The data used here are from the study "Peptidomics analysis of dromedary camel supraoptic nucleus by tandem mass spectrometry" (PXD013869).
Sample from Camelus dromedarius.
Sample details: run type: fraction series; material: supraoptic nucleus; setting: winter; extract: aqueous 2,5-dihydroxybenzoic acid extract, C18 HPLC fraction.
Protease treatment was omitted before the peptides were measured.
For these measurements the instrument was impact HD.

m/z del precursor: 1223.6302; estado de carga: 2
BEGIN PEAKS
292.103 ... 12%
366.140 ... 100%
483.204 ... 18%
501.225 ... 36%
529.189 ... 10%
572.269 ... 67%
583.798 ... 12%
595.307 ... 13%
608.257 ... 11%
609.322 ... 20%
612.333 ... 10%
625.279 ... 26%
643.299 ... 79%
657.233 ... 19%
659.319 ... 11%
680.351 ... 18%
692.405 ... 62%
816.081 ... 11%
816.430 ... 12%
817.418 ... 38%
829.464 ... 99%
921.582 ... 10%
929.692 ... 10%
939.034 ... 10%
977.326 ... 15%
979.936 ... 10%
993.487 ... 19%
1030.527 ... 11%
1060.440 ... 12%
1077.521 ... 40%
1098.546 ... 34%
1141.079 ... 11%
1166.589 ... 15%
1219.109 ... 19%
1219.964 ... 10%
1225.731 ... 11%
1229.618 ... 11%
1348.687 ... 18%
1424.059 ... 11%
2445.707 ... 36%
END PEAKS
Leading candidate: LVTVAAHHPGDFTPSVHASLDKF
Probability: 0.90
Alternative assignments: none found
Calculated monoisotopic mass: 2445.2441 Da | Error: +0.7 ppm | Share of listed intensity explained: 27% | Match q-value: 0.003 | Stretches of unproven order: L1-H7, P9-D11, F12-V16, S19-K22
Ion assignments: b_8 at 829.464; b_7 at 692.405; y_7 at 817.418; y_5 at 609.322; y_12 at 1348.687; y_6 at 680.351; b_22 2+ at 1141.079